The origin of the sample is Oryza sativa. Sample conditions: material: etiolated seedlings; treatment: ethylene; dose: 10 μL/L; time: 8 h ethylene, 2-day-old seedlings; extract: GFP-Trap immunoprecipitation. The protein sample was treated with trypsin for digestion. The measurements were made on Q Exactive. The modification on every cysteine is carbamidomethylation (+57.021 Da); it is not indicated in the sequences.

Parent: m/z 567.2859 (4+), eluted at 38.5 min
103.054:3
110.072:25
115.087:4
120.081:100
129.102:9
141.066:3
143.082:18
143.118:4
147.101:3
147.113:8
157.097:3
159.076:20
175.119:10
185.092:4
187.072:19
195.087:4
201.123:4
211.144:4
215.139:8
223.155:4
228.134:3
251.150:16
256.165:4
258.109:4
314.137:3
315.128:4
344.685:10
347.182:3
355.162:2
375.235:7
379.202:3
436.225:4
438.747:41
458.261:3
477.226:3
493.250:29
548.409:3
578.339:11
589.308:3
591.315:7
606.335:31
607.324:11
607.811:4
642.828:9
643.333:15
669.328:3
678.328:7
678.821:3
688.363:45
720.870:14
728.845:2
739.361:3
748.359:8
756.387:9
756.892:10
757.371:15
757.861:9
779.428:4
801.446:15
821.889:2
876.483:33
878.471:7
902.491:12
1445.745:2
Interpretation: HLNAGIFGTGSDGHTLPSETVR, 99%
Modifications: none
Monoisotopic mass: 2265.1138 Da
Precursor mass error: +0.3 ppm
Bonds covered: 13 of 21
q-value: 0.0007
Source protein: Phenylalanine ammonia-lyase (PAL, P14717)
Species: Oryza sativa
Interpreted peaks: 120.081 Imm-F; 688.363 y6; 606.335 b6; 493.250 b5; 110.072 Imm-H; 159.076 GT internal; 251.150 b2; 757.371 y15^2; 801.446 y7; 902.491 y8; 578.339 a6; 344.685 y6^2; 175.119 y1; 215.139 TL internal; 748.359 y15-H2O^2; 375.235 y3; 678.328 y13^2; 591.315 y5; 223.155 a2; 185.092 PS internal; 436.225 b4; 201.123 TV internal; 211.144 LP internal; 195.087 GH internal; 157.097 PS-CO internal; 228.134 LN internal; 589.308 b6-NH3; 669.328 y13-H2O^2; 314.137 PSE internal; 141.066 GT-H2O internal; 821.889 y16-H2O^2; 728.845 y14^2